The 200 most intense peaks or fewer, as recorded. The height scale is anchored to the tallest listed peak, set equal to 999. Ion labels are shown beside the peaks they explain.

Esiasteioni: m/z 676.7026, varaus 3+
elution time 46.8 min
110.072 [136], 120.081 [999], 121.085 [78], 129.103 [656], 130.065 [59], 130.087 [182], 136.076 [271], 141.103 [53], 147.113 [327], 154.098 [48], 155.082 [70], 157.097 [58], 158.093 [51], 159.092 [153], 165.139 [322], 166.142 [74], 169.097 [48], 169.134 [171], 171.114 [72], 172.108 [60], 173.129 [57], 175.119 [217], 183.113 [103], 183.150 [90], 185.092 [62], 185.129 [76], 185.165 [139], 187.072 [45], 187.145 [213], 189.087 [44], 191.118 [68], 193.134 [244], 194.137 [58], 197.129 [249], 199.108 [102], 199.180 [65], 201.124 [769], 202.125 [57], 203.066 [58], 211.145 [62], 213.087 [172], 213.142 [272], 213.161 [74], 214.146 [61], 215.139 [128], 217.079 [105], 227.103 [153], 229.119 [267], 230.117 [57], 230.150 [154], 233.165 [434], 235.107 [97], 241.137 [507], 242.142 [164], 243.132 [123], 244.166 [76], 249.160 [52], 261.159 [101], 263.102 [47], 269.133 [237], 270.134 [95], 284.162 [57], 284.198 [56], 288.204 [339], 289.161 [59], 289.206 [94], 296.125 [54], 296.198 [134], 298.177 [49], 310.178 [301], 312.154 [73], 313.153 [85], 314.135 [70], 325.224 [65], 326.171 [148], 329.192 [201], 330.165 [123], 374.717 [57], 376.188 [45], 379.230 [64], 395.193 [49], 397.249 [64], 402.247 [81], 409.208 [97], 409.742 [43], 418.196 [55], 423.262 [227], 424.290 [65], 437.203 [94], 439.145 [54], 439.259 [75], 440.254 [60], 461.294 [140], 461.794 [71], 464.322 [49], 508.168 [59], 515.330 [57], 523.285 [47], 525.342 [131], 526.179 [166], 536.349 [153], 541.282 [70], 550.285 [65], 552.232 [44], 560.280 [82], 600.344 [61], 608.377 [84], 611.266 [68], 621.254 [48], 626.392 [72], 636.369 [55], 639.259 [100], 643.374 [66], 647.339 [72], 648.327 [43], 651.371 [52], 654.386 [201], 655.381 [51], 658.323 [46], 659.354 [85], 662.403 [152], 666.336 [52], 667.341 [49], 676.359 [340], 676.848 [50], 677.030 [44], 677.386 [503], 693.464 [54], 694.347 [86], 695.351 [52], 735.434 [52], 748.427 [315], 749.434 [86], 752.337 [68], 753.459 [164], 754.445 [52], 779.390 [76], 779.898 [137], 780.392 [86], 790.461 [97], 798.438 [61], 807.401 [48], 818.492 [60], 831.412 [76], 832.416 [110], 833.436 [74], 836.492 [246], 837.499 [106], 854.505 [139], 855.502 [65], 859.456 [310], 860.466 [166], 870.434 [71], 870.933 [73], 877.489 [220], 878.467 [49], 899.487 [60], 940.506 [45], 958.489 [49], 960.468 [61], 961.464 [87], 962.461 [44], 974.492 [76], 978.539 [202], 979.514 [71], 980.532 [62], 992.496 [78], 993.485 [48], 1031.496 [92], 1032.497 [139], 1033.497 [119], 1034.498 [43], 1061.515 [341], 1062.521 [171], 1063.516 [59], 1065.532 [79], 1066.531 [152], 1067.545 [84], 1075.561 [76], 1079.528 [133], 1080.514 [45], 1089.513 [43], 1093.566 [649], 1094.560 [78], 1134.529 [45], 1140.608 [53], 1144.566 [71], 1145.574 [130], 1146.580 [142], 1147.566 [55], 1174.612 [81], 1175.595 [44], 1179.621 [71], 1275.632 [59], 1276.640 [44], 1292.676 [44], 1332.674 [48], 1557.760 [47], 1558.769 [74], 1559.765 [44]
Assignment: none found
Precursor neutral mass: 2027.086 Da

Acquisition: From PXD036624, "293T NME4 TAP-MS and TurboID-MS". Organism: Homo sapiens. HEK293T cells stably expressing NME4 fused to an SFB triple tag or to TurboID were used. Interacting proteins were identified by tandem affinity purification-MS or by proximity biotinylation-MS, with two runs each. The sample: strain: HEK293T; material: cells; treatment: bait: NME4. Cleavage enzyme: trypsin. Spectra were recorded on Q Exactive HF using HCD fragmentation.